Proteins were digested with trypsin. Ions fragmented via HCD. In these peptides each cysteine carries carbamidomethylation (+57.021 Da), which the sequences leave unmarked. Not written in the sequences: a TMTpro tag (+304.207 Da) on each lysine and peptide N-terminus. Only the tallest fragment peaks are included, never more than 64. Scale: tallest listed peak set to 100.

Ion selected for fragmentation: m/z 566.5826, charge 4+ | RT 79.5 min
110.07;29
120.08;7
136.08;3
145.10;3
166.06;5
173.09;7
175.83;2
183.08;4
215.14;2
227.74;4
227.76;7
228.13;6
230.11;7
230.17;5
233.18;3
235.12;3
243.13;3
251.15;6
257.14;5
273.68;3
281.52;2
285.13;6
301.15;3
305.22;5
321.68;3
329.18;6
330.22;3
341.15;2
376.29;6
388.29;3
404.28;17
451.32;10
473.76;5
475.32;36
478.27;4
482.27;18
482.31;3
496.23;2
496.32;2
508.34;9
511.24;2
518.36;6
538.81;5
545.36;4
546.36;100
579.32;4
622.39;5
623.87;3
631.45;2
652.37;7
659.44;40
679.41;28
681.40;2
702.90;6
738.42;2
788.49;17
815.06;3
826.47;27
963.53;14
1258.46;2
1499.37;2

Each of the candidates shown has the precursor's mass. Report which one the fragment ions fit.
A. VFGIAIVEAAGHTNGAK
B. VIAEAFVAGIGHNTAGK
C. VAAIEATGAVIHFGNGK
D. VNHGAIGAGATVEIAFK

VAAIEATGAVIHFGNGK (C). Matches (b and y ions) = 2 for A, 5 for B, 17 for C and 2 for D.

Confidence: 0.99
Matched peaks: 110.07 (imm H) | 120.08 (imm F) | 145.10 (int. AT-28) | 173.09 (int. AT) | 215.14 (int. IE-28) | 228.13 (int. GAV) | 230.11 (int. ATG) | 243.13 (int. IE) | 251.15 (int. IH) | 257.14 (int. HF-28) | 285.13 (int. HF) | 301.15 (int. ATGA) | 305.22 (intact tag) | 329.18 (int. TGAV) | 376.29 (a1) | 404.28 (b1) | 451.32 (y1) | 473.76 (y6-17(2+)) | 475.32 (b2) | 482.27 (y6(2+)) | 508.34 (y2) | 518.36 (a3) | 538.81 (y7(2+)) | 546.36 (b3) | 622.39 (y3) | 623.87 (y9(2+)) | 631.45 (a4) | 652.37 (y10(2+)) | 659.44 (b4) | 679.41 (y4) | 702.90 (y11(2+)) | 738.42 (y12(2+)) | 788.49 (b5) | 826.47 (y5) | 963.53 (y6)